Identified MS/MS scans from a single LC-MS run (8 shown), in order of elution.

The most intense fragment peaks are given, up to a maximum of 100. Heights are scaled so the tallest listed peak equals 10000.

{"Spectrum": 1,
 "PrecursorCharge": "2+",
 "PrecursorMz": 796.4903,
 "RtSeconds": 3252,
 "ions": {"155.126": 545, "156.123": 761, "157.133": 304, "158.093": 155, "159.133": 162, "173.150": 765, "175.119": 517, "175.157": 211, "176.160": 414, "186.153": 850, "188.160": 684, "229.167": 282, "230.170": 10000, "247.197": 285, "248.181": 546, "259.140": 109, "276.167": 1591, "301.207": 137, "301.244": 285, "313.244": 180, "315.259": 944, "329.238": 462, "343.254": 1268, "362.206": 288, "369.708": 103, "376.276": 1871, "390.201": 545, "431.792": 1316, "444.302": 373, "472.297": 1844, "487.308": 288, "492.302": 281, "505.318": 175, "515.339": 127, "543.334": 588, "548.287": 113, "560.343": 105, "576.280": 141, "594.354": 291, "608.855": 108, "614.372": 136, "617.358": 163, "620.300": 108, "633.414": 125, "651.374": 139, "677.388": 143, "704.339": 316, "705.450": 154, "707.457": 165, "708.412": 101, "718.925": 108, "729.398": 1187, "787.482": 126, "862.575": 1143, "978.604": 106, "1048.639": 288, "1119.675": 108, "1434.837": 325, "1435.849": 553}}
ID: [TMT6plex]-LEAADK[TMT6plex]EK[TMT6plex] isolated at M+1, 0.99
Bond coverage: 7 of 7
Annotated peaks:
- cleaved tag, 230.170
- a(1), 315.259
- b(1), 343.254
- y(1), 376.276
- a(2), 444.302
- b(2), 472.297
- y(2)-H2O, 487.308
- y(2), 505.318
- a(3), 515.339
- b(3), 543.334
- y(6)++, 560.343
- b(4), 614.372
- b(5), 729.398
- y(3), 862.575
- y(5), 1048.639
- y(6), 1119.675

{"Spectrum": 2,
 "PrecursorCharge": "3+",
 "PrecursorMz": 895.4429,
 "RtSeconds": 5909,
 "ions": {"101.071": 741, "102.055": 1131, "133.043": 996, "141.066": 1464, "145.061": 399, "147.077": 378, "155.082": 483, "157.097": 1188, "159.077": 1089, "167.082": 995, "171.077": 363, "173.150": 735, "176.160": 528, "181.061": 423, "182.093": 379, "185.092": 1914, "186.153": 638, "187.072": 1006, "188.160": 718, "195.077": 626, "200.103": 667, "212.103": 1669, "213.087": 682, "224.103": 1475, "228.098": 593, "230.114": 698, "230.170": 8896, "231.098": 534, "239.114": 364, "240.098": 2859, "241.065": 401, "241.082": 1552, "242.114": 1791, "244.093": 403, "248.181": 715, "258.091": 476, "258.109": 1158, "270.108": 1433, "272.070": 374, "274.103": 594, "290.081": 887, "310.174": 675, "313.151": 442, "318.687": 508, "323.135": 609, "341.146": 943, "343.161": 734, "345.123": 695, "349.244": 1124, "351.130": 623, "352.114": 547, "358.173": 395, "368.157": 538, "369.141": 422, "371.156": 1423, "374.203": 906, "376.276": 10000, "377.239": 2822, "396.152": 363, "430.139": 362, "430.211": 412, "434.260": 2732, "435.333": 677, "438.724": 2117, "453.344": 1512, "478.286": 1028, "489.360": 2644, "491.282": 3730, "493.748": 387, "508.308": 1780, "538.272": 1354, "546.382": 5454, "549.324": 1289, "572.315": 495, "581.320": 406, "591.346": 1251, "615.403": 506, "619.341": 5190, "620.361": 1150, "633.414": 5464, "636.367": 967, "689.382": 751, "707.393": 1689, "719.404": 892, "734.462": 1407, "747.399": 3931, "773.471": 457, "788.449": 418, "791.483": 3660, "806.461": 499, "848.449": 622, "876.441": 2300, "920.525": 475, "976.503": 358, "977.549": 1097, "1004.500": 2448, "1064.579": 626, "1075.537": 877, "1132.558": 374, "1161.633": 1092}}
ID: [TMT6plex]-FGGQQEQAGTEC[Carbamidomethyl]PSGEGTSGLK[TMT6plex] isolated at M+1, 0.99
Bond coverage: 19 of 21
Annotated peaks:
- Imm-Q, 101.071
- Imm-E, 102.055
- Imm-C(cam), 133.043
- GT-H2O internal, 141.066
- SG internal, 145.061
- PS-CO internal, 157.097
- GT internal, 159.077
- PS-H2O internal, 167.082
- PS internal, 185.092
- GE internal, 187.072
- QA internal, 200.103
- AGT-H2O internal, 212.103
- TE-H2O internal, 213.087
- PSG-H2O internal, 224.103
- AGT internal, 230.114
- cleaved tag, 230.170
- TE internal, 231.098
- QE-H2O internal, 240.098
- PSG internal, 242.114
- GEG internal, 244.093
- C[Carbamidomethyl]P internal, 258.091
- QE internal, 258.109
- EC[Carbamidomethyl]-H2O internal, 272.070
- SGE internal, 274.103
- EC[Carbamidomethyl] internal, 290.081
- C[Carbamidomethyl]PS internal, 345.123
- a(1), 349.244
- QAGT internal, 358.173
- PSGE internal, 371.156
- y(1), 376.276
- b(1), 377.239
- b(2), 434.260
- y(2), 489.360
- b(3), 491.282
- y(3), 546.382
- y(10)-H2O++, 572.315
- y(10)++, 581.320
- a(4), 591.346
- y(4)-H2O, 615.403
- b(4), 619.341
- y(4), 633.414
- a(5), 719.404
- y(5), 734.462
- b(5), 747.399
- y(6)-H2O, 773.471
- y(6), 791.483
- a(6), 848.449
- b(6), 876.441
- y(7), 920.525
- a(7), 976.503
- y(8), 977.549
- b(7), 1004.500
- y(9), 1064.579
- b(8), 1075.537
- b(9), 1132.558
- y(10), 1161.633

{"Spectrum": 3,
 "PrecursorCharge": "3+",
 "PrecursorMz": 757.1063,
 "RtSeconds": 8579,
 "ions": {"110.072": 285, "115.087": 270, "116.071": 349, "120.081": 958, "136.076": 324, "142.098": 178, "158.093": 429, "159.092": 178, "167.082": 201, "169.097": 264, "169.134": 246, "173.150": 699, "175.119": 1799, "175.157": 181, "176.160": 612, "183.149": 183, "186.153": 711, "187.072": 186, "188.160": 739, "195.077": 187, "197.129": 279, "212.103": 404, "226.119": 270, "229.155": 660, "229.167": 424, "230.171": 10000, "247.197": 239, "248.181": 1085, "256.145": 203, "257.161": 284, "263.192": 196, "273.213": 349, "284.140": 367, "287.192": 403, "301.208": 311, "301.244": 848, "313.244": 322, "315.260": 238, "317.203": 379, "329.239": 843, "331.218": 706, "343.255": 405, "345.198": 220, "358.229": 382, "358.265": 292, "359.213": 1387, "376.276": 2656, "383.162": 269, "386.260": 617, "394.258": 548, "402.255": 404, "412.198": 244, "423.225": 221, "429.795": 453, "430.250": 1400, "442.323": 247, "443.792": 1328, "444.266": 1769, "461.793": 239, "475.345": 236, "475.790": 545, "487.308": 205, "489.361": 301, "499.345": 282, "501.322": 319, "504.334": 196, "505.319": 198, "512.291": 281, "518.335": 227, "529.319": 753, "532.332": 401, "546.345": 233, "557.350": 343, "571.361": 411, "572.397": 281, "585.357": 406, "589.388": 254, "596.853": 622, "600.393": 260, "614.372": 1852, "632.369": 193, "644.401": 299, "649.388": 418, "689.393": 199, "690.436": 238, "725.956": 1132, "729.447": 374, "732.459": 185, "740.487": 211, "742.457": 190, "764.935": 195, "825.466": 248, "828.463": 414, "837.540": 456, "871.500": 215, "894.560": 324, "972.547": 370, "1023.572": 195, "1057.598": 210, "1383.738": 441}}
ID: [TMT6plex]-EAVK[TMT6plex]PWQTEQIAGVVR, 0.99
Precursor error: -1.1 ppm
Bond coverage: 10 of 15
Annotated peaks:
- y(1)-NH3, 158.093
- Imm-W, 159.092
- y(1), 175.119
- cleaved tag, 230.171
- y(2)-NH3, 257.161
- a(1), 331.218
- b(1), 359.213
- a(2), 402.255
- PWQ internal, 412.198
- b(2), 430.250
- b(4)++, 443.792
- b(3), 529.319
- b(6)++, 585.357
- b(7)++, 649.388
- y(7), 742.457
- b(10)++, 828.463
- y(8), 871.500
- y(9), 972.547
- y(12), 1383.738

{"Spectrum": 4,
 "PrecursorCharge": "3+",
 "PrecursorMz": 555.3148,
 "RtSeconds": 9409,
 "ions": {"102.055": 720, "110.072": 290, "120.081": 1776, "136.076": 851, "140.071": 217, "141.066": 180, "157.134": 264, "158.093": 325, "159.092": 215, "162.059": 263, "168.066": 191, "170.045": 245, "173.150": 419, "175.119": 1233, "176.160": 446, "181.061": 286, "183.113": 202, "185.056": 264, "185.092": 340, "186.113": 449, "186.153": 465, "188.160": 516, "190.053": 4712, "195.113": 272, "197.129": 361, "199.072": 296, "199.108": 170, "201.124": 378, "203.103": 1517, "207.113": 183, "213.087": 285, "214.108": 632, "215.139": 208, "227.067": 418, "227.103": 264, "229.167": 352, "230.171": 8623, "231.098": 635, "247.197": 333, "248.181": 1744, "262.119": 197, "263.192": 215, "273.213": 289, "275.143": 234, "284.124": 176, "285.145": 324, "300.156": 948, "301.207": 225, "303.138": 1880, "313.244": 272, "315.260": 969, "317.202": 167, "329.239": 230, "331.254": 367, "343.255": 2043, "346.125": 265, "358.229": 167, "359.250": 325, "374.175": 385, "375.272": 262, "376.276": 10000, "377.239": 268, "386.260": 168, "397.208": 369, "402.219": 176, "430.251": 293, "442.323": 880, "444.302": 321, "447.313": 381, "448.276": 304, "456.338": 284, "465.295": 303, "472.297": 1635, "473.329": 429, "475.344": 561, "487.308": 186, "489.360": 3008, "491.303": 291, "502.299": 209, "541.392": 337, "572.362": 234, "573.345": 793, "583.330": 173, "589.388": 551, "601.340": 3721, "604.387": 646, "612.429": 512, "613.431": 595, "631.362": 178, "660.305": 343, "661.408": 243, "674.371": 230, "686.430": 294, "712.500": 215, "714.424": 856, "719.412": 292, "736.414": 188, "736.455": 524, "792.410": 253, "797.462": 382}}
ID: [TMT6plex]-IEEITEDDLK[TMT6plex] isolated at M+1, 0.99
Bond coverage: 8 of 9
Annotated peaks:
- Imm-E, 102.055
- cleaved tag, 230.171
- a(1), 315.260
- b(1), 343.255
- TED internal, 346.125
- y(1)-NH3, 359.250
- y(1), 376.276
- a(2), 444.302
- b(2), 472.297
- y(2), 489.360
- a(3), 573.345
- b(3)-H2O, 583.330
- b(3), 601.340
- y(3), 604.387
- a(4), 686.430
- b(4), 714.424
- y(4), 719.412
- b(5)-H2O, 797.462

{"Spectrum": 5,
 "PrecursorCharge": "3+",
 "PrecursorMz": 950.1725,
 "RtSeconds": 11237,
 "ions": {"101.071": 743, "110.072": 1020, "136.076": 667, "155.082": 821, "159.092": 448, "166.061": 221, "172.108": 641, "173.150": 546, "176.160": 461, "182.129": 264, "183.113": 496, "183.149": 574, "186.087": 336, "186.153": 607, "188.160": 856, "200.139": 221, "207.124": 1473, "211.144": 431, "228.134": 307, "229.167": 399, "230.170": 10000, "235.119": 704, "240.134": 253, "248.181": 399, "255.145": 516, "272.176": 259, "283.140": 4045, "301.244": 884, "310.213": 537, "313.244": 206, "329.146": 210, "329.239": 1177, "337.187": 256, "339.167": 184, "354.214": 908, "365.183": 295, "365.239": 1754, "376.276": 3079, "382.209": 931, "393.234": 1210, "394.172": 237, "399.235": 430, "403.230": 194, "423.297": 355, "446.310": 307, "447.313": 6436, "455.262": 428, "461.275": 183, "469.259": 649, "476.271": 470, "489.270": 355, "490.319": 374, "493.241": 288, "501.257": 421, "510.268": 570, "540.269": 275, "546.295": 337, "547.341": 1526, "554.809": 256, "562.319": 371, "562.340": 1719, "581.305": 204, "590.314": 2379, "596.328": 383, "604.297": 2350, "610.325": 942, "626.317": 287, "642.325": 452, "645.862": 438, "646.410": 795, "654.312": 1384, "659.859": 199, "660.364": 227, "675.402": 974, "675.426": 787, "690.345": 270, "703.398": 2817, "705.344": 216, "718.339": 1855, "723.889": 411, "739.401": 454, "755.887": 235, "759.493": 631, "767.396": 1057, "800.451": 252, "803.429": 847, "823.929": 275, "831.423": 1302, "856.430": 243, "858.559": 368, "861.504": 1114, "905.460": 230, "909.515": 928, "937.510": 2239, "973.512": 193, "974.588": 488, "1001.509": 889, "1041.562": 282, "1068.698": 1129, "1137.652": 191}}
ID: [TMT6plex]-YM[Oxidation]NLPHPGQVQAEYLWIDAK[TMT6plex] isolated at M+1, 0.99
Bond coverage: 14 of 19
Annotated peaks:
- Imm-Q, 101.071
- Imm-H, 110.072
- Imm-Y, 136.076
- Imm-W, 159.092
- cleaved tag, 230.170
- PGQ internal, 283.140
- QAE internal, 329.146
- a(1), 365.239
- y(1), 376.276
- PGQV internal, 382.209
- b(1), 393.234
- y(2), 447.313
- b(2)-CH4SO, 476.271
- b(6)++, 501.257
- PGQVQ internal, 510.268
- b(2), 540.269
- y(3), 562.340
- PGQVQA internal, 581.305
- b(3)-CH4SO, 590.314
- a(3), 626.317
- b(9)++, 642.325
- b(3), 654.312
- y(9)-H2O++, 660.364
- y(4), 675.426
- b(4)-CH4SO, 703.398
- a(4), 739.401
- b(11)++, 755.887
- b(4), 767.396
- b(5)-CH4SO, 800.451
- y(5), 861.504
- b(6)-CH4SO, 937.510
- a(6), 973.512
- y(6), 974.588
- b(6), 1001.509
- y(7), 1137.652

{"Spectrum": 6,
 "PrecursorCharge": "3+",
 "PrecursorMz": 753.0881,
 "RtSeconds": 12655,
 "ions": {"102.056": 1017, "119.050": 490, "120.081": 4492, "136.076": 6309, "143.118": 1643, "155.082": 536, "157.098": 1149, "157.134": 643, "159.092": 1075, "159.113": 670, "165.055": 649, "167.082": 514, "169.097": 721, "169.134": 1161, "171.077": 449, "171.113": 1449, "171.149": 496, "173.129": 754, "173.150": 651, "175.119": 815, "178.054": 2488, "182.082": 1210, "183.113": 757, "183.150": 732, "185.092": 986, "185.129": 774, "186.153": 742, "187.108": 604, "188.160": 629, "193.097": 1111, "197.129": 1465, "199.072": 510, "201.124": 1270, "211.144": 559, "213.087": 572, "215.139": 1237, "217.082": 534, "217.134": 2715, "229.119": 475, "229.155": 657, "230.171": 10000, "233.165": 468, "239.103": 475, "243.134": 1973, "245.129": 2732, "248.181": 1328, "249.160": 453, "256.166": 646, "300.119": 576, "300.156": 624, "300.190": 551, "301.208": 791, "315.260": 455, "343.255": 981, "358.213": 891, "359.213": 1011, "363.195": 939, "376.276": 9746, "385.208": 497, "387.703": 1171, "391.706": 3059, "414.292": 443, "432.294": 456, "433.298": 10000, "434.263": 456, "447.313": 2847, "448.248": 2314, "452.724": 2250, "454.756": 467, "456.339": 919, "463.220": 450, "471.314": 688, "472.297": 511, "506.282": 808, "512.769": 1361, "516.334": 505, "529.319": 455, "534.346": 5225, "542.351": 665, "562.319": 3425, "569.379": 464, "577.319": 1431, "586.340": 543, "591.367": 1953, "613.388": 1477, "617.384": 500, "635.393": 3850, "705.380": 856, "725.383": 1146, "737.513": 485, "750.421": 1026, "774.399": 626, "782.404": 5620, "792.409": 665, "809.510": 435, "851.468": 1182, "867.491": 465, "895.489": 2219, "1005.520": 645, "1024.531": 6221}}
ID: [TMT6plex]-GFQYGLEIAVVTDTTGK[TMT6plex], 0.99
Precursor error: +0.8 ppm
Bond coverage: 12 of 16
Annotated peaks:
- Imm-E, 102.056
- Imm-F, 120.081
- Imm-Y, 136.076
- GL-CO internal, 143.118
- IA-CO internal, 157.134
- GL internal, 171.113
- VT-CO internal, 173.129
- VT-H2O internal, 183.113
- IA internal, 185.129
- TD-H2O internal, 199.072
- VT internal, 201.124
- LE-CO internal, 215.139
- TD internal, 217.082
- cleaved tag, 230.171
- LE internal, 243.134
- GLE internal, 300.156
- VVT internal, 300.190
- y(1), 376.276
- y(2), 433.298
- b(2), 434.263
- YGLE internal, 463.220
- y(3)-H2O, 516.334
- y(3), 534.346
- b(3), 562.319
- y(4)-H2O, 617.384
- y(4), 635.393
- b(4), 725.383
- y(5), 750.421
- b(5), 782.404
- y(6), 851.468
- a(6), 867.491
- b(6), 895.489
- b(7), 1024.531

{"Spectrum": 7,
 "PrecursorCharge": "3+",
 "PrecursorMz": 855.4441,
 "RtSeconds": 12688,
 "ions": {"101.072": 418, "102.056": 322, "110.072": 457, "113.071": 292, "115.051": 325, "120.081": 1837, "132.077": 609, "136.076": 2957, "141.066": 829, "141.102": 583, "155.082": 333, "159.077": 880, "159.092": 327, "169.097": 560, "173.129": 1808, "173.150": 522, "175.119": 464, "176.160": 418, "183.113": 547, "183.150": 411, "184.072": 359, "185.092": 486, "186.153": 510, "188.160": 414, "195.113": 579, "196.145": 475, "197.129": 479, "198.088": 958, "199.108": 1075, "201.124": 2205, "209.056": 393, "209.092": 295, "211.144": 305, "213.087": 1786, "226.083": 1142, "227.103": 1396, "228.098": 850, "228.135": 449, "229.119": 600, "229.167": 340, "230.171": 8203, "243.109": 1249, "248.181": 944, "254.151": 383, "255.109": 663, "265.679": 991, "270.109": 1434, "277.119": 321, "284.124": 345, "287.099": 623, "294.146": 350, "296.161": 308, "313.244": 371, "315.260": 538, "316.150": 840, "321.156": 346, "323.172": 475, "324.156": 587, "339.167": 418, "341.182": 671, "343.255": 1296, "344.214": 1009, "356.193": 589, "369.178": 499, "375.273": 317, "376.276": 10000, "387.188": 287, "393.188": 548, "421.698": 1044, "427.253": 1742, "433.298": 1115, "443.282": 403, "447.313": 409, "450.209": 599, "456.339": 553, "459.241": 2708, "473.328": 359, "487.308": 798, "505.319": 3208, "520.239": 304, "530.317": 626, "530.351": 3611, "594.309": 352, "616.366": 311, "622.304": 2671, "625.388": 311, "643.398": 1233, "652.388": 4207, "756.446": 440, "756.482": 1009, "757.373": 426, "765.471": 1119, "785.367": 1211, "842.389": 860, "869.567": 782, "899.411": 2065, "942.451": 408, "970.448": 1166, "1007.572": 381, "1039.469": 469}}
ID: [TMT6plex]-NDYYGGASASLDINQLFEK[TMT6plex] isolated at M+1, 0.99
Bond coverage: 12 of 18
Annotated peaks:
- Imm-Q, 101.072
- Imm-E, 102.056
- Imm-F, 120.081
- Imm-Y, 136.076
- cleaved tag, 230.171
- SLD internal, 316.150
- b(1), 344.214
- INQ internal, 356.193
- y(1), 376.276
- ASLD internal, 387.188
- b(2), 459.241
- y(2)-H2O, 487.308
- y(2), 505.319
- a(3), 594.309
- b(3), 622.304
- y(3), 652.388
- a(4), 757.373
- y(4), 765.471
- b(4), 785.367
- b(5), 842.389
- b(6), 899.411
- a(7), 942.451
- b(7), 970.448
- y(6), 1007.572
- b(8)-H2O, 1039.469

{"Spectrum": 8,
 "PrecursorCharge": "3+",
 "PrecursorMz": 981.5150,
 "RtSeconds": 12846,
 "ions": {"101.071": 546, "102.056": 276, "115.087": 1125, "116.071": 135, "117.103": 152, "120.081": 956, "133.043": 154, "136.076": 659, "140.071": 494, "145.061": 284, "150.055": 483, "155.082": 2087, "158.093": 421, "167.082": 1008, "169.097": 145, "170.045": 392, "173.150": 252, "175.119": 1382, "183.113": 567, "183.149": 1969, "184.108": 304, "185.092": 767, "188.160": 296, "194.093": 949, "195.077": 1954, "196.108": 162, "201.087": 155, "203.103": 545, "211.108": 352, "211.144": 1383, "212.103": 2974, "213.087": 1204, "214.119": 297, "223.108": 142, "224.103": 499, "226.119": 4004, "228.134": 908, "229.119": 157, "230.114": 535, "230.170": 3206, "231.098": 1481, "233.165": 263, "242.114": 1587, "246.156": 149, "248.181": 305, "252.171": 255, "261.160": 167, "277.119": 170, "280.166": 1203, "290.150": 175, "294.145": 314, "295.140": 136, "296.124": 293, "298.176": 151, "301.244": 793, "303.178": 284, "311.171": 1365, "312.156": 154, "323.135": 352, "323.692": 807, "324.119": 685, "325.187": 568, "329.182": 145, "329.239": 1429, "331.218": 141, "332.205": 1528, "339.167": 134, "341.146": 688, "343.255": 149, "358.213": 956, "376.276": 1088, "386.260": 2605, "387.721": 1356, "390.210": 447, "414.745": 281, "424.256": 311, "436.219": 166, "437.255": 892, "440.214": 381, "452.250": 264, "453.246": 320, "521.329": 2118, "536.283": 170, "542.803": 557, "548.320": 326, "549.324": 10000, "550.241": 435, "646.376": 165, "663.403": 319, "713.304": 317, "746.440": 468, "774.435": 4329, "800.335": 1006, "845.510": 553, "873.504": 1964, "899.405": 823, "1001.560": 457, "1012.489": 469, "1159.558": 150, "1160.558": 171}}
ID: [TMT6plex]-VGYPQVQTEVPGSPIFLVSYC[Carbamidomethyl]SGAR isolated at M+2, 0.99
Bond coverage: 17 of 24
Annotated peaks:
- Imm-Q, 101.071
- Imm-E, 102.056
- Imm-F, 120.081
- Imm-C(cam), 133.043
- Imm-Y, 136.076
- y(1)-NH3, 158.093
- y(1), 175.119
- PGS-H2O internal, 224.103
- cleaved tag, 230.170
- PGS internal, 242.114
- y(2), 246.156
- SPI-H2O internal, 280.166
- SPI internal, 298.176
- a(1), 301.244
- y(3), 303.178
- VQT-H2O internal, 311.171
- PQV internal, 325.187
- VQT internal, 329.182
- b(1), 329.239
- PGSP internal, 339.167
- PIF internal, 358.213
- b(2), 386.260
- y(4), 390.210
- PGSPI internal, 452.250
- PQVQ internal, 453.246
- a(3), 521.329
- b(3), 549.324
- y(5), 550.241
- b(4), 646.376
- y(6), 713.304
- a(5), 746.440
- b(5), 774.435
- y(7), 800.335
- a(6), 845.510
- b(6), 873.504
- y(8), 899.405
- b(7), 1001.560
- y(9), 1012.489
- y(10), 1159.558
- y(10) 13C, 1160.558

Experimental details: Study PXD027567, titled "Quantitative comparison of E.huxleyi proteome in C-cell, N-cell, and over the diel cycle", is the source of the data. The sample under study is from Emiliania huxleyi. Proteins were cut into peptides with trypsin. Note that the data were acquired on Q Exactive HF with HCD fragmentation.